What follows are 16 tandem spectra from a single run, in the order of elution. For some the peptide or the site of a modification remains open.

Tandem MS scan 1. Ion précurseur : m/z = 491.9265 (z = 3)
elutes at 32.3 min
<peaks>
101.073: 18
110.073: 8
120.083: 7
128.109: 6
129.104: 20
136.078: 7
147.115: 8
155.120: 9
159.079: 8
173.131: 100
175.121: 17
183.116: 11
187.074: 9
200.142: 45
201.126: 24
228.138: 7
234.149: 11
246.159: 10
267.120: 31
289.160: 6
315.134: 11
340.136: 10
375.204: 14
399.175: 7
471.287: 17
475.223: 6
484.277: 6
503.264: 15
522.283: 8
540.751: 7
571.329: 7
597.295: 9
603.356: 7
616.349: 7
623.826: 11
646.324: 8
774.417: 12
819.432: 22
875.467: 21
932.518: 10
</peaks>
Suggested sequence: NIDAQISEAQKEK (0.90)
Precursor error: +7.2 ppm
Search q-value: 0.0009
Observed mass: 1472.758 Da
Residues whose order the peaks leave open: N1-I2, D3-Q5, S7-E8, A9-E12
Matched peaks: 101.07 immonium Q, 129.10 y1-H2O, 147.12 y1, 200.14 a2, 228.14 b2, 522.28 y9-NH3++, 603.36 y5, 623.83 y11++, 819.43 y7, 932.52 y8

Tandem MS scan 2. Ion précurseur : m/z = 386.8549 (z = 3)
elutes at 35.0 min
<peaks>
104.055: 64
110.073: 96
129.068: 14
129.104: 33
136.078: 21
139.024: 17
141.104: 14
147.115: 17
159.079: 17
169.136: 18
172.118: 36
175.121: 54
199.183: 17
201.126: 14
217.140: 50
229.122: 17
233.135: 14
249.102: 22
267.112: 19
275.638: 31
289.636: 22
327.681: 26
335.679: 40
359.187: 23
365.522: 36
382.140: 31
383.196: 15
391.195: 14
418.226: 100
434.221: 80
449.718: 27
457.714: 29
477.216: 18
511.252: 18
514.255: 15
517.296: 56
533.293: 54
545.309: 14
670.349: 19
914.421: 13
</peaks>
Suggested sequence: MIDEHVGW(ox)R (0.65); MIDEH(ox)VGWR (0.20); M(ox)IDEHVGWR (0.15)
The site of the modification is ambiguous.
Observed mass: 1157.543 Da
Matched peaks for the first candidate: 104.06 immonium M, 110.07 immonium H, 175.12 y1, 201.13 ID-CO internal, 217.14 a2, 229.12 ID internal, 249.10 EH-H2O internal, 267.11 EH internal, 335.68 y5++, 359.19 y2-H2O, 382.14 DEH internal, 391.20 y6-H2O++, 434.22 y3, 457.71 y7++, 514.26 y8++, 533.29 y4, 670.35 y5, 914.42 y7

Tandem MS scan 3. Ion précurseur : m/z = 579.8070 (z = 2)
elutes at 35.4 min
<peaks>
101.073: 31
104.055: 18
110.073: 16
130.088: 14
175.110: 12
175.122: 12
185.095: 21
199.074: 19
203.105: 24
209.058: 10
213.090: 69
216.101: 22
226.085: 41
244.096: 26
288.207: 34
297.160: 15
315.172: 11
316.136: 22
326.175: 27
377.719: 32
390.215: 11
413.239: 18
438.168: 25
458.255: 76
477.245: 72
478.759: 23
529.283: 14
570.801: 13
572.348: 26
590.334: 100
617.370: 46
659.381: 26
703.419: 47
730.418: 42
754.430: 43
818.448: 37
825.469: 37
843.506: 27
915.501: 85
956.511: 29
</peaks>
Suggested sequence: TTMAHSLELR (0.99)
Precursor error: +11.3 ppm
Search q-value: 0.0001
Observed mass: 1157.599 Da
Residues whose order the peaks leave open: S6-E8
Matched peaks: 104.06 immonium M, 110.07 immonium H, 175.11 a2, 175.12 y1, 185.10 b2-H2O, 203.11 b2, 288.21 y2, 316.14 b3-H2O, 377.72 y6++, 413.24 y7++, 478.76 y8++, 529.28 y9++, 570.80 precursor-H2O++, 617.37 y5, 754.43 y6, 825.47 y7, 956.51 y8

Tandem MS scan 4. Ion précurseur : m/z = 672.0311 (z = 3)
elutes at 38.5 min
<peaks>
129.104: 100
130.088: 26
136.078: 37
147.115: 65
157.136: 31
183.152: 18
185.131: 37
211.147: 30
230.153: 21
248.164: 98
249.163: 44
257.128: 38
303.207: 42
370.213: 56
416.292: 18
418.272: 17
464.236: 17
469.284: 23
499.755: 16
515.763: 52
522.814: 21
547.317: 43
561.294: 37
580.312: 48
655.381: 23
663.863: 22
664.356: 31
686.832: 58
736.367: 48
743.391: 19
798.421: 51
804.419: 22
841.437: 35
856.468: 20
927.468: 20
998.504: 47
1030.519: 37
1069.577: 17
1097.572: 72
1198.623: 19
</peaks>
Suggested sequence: YIDHTLLKPEATEDQIK (0.90)
Precursor error: +14.7 ppm
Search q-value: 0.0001
Observed mass: 2013.071 Da
Residues whose order the peaks leave open: Y1-L7, P9-E10, A11-I16
Matched peaks: 129.10 y1-H2O, 130.09 y1-NH3, 136.08 immonium Y, 147.12 y1, 249.16 a2, 515.76 y9++, 804.42 y7, 856.47 b7, 1030.52 y9

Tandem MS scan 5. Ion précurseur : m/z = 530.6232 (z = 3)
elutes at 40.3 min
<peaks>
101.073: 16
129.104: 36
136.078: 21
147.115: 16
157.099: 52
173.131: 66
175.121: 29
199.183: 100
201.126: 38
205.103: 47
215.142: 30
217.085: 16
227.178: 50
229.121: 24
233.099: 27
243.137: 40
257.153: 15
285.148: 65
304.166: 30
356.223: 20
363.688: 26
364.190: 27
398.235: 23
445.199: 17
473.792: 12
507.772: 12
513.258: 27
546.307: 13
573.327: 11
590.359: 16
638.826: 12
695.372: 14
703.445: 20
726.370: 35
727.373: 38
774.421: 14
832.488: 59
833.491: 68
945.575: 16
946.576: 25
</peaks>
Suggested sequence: TVLSQGMVLDGEGRK (0.90)
Precursor error: +14.7 ppm
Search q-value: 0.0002
Observed mass: 1588.848 Da
Residues whose order the peaks leave open: T1-V2, S4-V8, L9-D10, G11-R14
Matched peaks: 101.07 immonium Q, 129.10 y1-H2O, 147.12 y1, 173.13 a2, 201.13 b2, 546.31 y5, 638.83 y12++, 695.37 y13++, 774.42 y7
Probable co-eluting peptide: ILEISDLKK, charge 2, m/z 529.84; its peaks: 227.18 b2, 356.22 b3, 590.36 y5, 703.45 y6, 832.49 y7, 945.58 y8

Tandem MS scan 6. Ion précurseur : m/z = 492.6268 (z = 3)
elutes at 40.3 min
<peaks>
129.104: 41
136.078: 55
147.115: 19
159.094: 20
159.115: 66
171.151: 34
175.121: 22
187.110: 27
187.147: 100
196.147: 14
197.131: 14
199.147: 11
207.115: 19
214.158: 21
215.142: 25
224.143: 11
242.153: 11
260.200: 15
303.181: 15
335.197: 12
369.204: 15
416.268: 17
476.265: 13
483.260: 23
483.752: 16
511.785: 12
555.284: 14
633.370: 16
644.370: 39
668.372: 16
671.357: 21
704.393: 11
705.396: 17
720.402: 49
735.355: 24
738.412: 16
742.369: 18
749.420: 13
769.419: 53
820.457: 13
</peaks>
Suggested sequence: QLVLAGGVAANHGLR (0.90)
Precursor error: +14.7 ppm
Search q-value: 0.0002
Observed mass: 1474.859 Da
Residues whose order the peaks leave open: Q1-L2, V3-L4, G6-V8, A9-L14
Matched peaks: 175.12 y1, 214.16 a2, 224.14 b2-H2O, 242.15 b2, 476.27 y10++, 511.79 y11++, 738.41 y7, 820.46 y8-NH3

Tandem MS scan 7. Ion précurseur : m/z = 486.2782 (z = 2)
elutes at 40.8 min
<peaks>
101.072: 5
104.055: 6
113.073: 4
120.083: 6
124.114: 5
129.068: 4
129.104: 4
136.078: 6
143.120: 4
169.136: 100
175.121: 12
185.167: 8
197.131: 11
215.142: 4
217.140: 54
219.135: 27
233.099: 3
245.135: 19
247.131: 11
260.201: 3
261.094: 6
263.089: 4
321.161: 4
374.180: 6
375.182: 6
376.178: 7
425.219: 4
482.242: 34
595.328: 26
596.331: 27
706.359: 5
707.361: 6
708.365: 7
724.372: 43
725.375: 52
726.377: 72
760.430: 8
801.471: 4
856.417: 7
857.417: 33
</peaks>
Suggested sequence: GMQLALNPK (0.60)
Observed mass: 970.542 Da
Matched peaks: 101.07 immonium Q, 104.06 immonium M, 596.33 b6-H2O

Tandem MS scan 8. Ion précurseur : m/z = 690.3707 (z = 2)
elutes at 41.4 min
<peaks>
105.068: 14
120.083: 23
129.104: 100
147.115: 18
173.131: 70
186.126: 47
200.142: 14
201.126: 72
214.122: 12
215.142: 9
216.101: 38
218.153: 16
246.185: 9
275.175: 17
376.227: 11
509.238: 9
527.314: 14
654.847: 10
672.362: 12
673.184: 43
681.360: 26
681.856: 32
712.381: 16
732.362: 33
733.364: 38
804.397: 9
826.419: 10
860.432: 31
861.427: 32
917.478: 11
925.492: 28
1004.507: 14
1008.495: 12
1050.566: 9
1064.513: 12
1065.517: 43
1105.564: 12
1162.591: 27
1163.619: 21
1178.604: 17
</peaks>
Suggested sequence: QRIEWFGSTGKA (0.90)
Precursor error: +19.9 ppm
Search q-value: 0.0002
Observed mass: 1378.727 Da
Residues whose order the peaks leave open: Q1-G7, K11-A12
Matched peaks: 120.08 immonium F, 200.14 y2-H2O, 201.13 y2-NH3, 218.15 y2, 275.18 y3, 376.23 y4, 681.36 precursor-H2O++, 681.86 precursor-NH3++, 917.48 b7, 1004.51 b8, 1105.56 b9, 1162.59 b10

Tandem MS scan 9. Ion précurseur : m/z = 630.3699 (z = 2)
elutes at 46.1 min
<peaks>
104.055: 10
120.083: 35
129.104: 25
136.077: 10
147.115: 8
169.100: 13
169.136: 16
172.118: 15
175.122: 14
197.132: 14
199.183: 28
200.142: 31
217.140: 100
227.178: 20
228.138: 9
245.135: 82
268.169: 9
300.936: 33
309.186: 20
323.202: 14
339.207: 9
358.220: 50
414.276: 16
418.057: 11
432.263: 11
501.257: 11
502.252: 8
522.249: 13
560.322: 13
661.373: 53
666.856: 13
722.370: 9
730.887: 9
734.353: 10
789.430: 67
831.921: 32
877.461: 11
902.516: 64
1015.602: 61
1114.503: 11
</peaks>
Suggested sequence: MILLQTQSVAR (0.99)
Precursor error: +14.7 ppm
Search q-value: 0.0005
Observed mass: 1258.725 Da
Residues whose order the peaks leave open: M1-I2, S8-A10
Matched peaks: 104.06 immonium M, 175.12 y1, 199.18 IL-CO internal, 217.14 a2, 227.18 IL internal, 245.14 b2, 358.22 b3, 432.26 y4, 560.32 y5, 661.37 y6, 789.43 y7, 902.52 y8, 1015.60 y9

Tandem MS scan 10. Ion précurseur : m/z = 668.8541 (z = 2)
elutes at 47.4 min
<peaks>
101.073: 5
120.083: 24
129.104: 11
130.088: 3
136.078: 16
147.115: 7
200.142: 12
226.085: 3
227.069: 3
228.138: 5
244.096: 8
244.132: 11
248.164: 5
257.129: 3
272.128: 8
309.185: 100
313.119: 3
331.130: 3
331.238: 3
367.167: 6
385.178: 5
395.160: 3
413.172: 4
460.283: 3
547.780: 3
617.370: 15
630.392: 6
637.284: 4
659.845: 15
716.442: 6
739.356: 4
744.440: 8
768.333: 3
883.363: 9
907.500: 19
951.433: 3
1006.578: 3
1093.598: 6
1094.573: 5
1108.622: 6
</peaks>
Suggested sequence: QDSVYNGLEALK (0.90)
Precursor error: +19.9 ppm
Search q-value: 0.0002
Observed mass: 1335.694 Da
Residues whose order the peaks leave open: Q1-D2, G7-L8, A10-L11
Matched peaks: 101.07 a1, 129.10 y1-H2O, 130.09 y1-NH3, 136.08 immonium Y, 147.12 y1, 226.09 b2-H2O, 227.07 b2-NH3, 244.10 b2, 313.12 b3-H2O, 331.13 b3, 331.24 y3, 413.17 b4-NH3, 460.28 y4, 630.39 y6, 659.85 precursor-H2O++, 744.44 y7, 907.50 y8, 1006.58 y9, 1093.60 y10

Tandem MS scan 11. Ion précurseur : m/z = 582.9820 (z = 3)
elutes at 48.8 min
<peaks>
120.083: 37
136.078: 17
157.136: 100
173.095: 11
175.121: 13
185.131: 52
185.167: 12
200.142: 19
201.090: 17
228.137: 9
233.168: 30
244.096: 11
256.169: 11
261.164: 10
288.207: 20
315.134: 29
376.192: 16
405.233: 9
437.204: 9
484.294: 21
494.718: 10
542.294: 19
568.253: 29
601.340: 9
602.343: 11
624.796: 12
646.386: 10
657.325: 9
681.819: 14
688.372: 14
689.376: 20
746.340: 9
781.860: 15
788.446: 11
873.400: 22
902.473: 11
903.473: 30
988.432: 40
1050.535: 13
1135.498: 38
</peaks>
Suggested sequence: FTNHPDIYLEVATVK (0.60)
Observed mass: 1745.924 Da
Matched peaks: 120.08 immonium F, 136.08 immonium Y, 646.39 y6

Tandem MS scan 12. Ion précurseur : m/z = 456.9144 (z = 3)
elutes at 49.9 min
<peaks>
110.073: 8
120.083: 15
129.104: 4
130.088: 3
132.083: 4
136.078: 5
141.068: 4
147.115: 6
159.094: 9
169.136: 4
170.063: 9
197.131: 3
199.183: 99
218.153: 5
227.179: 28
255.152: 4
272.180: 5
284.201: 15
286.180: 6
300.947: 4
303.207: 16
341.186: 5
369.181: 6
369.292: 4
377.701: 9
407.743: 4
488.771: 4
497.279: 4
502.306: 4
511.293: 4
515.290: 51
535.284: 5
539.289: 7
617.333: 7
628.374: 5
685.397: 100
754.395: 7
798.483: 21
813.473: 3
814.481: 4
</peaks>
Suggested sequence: WLMAIHDVVER (0.90)
Precursor error: +14.1 ppm
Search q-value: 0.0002
Observed mass: 1367.721 Da
Residues whose order the peaks leave open: W1-L2, M3-I5, V8-R11
Matched peaks: 110.07 immonium H, 159.09 immonium W, 272.18 a2, 377.70 y6++, 502.31 y4, 535.28 y9++, 617.33 y5, 754.40 y6

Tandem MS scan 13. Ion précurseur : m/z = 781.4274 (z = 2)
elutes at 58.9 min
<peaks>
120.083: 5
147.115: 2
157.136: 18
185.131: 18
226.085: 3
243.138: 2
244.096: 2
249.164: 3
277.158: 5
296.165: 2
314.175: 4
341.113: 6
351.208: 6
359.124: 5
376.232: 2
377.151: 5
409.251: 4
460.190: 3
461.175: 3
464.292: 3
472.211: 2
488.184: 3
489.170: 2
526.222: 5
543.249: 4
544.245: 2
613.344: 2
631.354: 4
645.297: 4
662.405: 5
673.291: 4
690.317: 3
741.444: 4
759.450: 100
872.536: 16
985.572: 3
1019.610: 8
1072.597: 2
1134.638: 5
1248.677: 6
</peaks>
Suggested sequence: ALENDFLPPTIGFK (0.99)
Precursor error: +13.7 ppm
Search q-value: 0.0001
Observed mass: 1560.840 Da
Residues whose order the peaks leave open: A1-L2, P8-T10, G12-F13
Matched peaks: 120.08 immonium F, 147.12 y1, 157.14 a2, 185.13 b2, 226.09 EN-H2O internal, 243.14 LE internal, 244.10 EN internal, 277.16 y2-NH3, 296.17 b3-H2O, 314.18 b3, 341.11 END-H2O internal, 351.21 y3, 359.12 END internal, 377.15 NDF internal, 409.25 LPPT internal, 464.29 y4, 472.21 LEND internal, 526.22 b5-NH3, 543.25 b5, 613.34 PPTIGF internal, 673.29 b6-NH3, 690.32 b6, 741.44 y7-H2O, 759.45 y7, 872.54 y8, 1019.61 y9, 1134.64 y10, 1248.68 y11

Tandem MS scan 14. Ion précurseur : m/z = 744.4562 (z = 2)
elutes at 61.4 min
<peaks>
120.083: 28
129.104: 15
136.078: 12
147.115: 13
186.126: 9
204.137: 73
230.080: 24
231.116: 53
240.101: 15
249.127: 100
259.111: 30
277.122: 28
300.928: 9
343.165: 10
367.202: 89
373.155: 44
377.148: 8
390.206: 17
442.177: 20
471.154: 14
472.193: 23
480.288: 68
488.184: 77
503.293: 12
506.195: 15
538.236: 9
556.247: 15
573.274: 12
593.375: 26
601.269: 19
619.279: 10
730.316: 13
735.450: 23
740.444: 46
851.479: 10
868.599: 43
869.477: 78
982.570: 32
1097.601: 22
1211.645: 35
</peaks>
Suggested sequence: QQYSIPIILLTAK (0.60)
Observed mass: 1486.898 Da
Matched peaks: 136.08 immonium Y, 147.12 y1, 240.10 b2-NH3, 735.45 precursor-H2O++, 868.60 y8

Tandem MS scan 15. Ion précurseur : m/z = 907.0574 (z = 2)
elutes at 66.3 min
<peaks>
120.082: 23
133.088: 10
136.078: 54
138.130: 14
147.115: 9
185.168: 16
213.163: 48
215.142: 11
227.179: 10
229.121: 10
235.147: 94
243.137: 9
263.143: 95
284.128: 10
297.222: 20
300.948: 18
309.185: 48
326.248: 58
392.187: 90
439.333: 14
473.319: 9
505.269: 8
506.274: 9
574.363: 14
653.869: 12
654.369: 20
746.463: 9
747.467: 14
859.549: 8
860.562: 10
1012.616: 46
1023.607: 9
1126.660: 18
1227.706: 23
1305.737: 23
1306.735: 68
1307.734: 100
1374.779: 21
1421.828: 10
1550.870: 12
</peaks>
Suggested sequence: VILLFTNPIEVSQIVK (0.99)
Precursor error: +13.3 ppm
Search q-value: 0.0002
Observed mass: 1812.100 Da
Residues whose order the peaks leave open: V1-I2, P8-V11, S12-V15
Matched peaks: 120.08 immonium F, 147.12 y1, 185.17 a2, 213.16 b2, 326.25 b3, 439.33 b4, 574.36 y5, 1012.62 y9, 1126.66 y10, 1227.71 y11, 1374.78 y12

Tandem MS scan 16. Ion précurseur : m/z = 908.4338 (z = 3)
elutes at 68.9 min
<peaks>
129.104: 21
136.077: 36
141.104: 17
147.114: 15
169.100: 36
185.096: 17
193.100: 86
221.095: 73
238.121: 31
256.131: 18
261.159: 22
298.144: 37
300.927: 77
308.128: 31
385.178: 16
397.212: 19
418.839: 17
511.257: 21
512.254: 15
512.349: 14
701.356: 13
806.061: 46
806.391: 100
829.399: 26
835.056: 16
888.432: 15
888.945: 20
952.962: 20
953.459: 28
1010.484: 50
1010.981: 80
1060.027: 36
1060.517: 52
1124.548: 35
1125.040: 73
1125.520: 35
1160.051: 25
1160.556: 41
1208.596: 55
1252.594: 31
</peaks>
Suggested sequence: GYSPAEVDEFLDNVIRDYESYNK (0.90)
Precursor error: +14.6 ppm
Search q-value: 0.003
Observed mass: 2722.280 Da
Residues whose order the peaks leave open: G1-Y2, F10-E19, S20-Y21
Matched peaks: 129.10 y1-H2O, 136.08 immonium Y, 147.11 y1, 193.10 a2, 221.10 b2, 256.13 y4++, 261.16 y2, 298.14 PAE internal, 308.13 b3, 385.18 SPAE internal, 397.21 PAEV internal, 511.26 y4, 806.06 y20+++, 806.39 y13-NH3++, 888.43 y14++, 952.96 y15++, 953.46 y15++ 13C, 1010.48 y16++, 1010.98 y16++ 13C, 1060.03 y17++, 1124.55 y18++, 1125.04 y18++ 13C, 1160.05 y19++, 1160.56 y19++ 13C, 1208.60 y20++

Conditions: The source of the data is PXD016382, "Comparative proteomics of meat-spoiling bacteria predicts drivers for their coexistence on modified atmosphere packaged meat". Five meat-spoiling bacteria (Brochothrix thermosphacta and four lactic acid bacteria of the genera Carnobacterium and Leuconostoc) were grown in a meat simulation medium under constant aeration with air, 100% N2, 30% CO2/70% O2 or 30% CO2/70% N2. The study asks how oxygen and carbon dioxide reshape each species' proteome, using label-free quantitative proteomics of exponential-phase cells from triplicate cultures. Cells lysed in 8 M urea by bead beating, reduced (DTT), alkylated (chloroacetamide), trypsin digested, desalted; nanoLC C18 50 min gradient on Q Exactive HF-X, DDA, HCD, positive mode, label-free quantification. Conditions of this sample: material: bacterial cells; medium: meat simulation medium; time: exponential growth phase. The protease used was trypsin. The spectra come from Q Exactive HF-X, and fragmentation was by HCD.